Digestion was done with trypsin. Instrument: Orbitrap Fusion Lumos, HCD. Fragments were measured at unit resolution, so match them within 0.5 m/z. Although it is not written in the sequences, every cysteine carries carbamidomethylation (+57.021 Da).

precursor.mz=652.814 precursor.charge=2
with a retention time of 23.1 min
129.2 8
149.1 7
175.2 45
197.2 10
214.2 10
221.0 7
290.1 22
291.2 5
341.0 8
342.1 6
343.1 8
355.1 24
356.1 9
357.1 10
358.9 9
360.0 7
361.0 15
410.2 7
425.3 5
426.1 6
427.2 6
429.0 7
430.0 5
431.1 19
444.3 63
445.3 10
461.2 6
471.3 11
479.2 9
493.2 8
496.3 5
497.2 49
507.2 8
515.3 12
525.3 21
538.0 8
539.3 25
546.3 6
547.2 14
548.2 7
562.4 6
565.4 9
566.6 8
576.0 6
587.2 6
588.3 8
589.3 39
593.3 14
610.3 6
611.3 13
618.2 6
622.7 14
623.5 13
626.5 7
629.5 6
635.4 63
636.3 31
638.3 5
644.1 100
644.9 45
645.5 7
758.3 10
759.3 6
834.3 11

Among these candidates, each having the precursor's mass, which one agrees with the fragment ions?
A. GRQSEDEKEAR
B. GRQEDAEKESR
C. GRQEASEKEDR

C, peptide GRQEASEKEDR. The b and y ions that match come to 6 for A, 8 for B and 11 for C.

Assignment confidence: near certain
Fragment annotation: 644.1 -> precursor-H2O++, 175.2 -> y1+, 290.1 -> y2+, 525.3 -> b5-NH3+, 547.2 -> y4+, 611.3 -> b6-H2O+, 471.3 -> b4+, 834.3 -> y7+, 214.2 -> b2+, 758.3 -> b7+, 197.2 -> b2-NH3+, 546.3 -> y9++, 759.3 -> b7+ 13C